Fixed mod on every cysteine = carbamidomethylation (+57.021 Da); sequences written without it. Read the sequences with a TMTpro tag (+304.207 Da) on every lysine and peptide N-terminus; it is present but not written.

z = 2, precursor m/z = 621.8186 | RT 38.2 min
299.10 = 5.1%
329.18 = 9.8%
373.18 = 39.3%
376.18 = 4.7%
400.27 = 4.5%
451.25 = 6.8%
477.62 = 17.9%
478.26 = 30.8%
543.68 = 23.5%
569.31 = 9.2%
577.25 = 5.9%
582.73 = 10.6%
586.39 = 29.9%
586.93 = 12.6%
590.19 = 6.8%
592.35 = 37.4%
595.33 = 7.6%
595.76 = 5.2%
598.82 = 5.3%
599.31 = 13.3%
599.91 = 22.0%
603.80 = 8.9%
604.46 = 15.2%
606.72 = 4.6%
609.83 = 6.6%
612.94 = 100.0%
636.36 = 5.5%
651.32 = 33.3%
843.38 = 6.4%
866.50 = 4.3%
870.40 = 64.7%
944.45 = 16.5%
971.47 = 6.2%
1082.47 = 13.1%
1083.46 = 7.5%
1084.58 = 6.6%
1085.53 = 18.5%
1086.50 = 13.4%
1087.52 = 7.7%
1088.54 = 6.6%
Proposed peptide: ATDYDTPR
Assignment confidence: secure
Other possibilities: n/a
PTMs: only the fixed ones
Molecular formula: C47[13C]7H84N12[15N]2O19
Error: +1.1 ppm
Bonds covered: 4 of 7
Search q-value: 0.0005
Neutral mass: 1241.623 Da
Order taken from the database: T2-D3, Y4-D5, P7-R8
Peaks accounted for: 612.94 [precursor-H2O^2]; 870.40 [b5]; 373.18 [y3]; 592.35 [b3]; 651.32 [y5]; 971.47 [b6]; 376.18 [b1]

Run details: The sample was sourced from Streptomyces formicae. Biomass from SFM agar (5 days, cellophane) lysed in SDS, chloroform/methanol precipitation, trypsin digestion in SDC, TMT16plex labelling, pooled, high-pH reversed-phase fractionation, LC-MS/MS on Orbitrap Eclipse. Sample details: material: whole-cell biomass; medium: SFM agar; time: 5 days growth. The digesting enzyme was trypsin. Run on Orbitrap Eclipse, fragmented with CID. Expect fragment mass errors of up to 0.5 m/z.